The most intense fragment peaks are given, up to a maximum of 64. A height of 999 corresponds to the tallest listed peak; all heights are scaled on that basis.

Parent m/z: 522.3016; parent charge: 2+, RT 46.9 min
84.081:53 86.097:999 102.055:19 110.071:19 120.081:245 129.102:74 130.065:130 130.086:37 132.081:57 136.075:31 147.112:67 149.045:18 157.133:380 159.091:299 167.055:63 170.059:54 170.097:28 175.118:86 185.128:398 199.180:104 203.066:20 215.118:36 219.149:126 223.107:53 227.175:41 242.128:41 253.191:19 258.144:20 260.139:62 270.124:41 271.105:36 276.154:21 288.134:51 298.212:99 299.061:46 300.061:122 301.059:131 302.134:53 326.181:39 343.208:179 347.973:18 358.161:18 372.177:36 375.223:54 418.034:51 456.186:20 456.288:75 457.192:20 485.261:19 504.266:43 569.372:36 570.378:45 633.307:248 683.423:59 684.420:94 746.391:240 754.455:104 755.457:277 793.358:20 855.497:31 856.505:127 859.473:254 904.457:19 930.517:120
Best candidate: LALIEEVEK
Confidence: 0.99
Modified residues: none | Formula: C47H82N10O16 | Monoisotopic mass: 1042.5910 Da | Precursor error: -2.3 ppm | Explained intensity: 52% | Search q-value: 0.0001 | Order taken from the database: none
Peak assignments: y1 at 147.112, y2 at 276.154, y3 at 375.223, y4 at 504.266, y5 at 633.307, y6 at 746.391, y7 at 859.473, y8 at 930.517, b2 at 185.128, b3 at 298.212, y1-18 at 129.102, y1-17 at 130.086, y2-18 at 258.144, a2 at 157.133, int LI-28 at 199.180, int LI at 227.175, int EEV at 358.161, int IEE at 372.177, int LIEE at 485.261, immonium K-17 at 84.081, immonium L/I at 86.097, immonium E at 102.055

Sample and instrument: Taxonomy: Saccharomyces cerevisiae. Experimental condition: strain: BY4741; material: cells; genotype: NAT3-protein A tagged; treatment: bait Nat3p (NatB); extract: IgG affinity purification of translating ribosomes (sel-TRAP). Digestion protease: trypsin. Instrument: Q Exactive (fragmentation by HCD).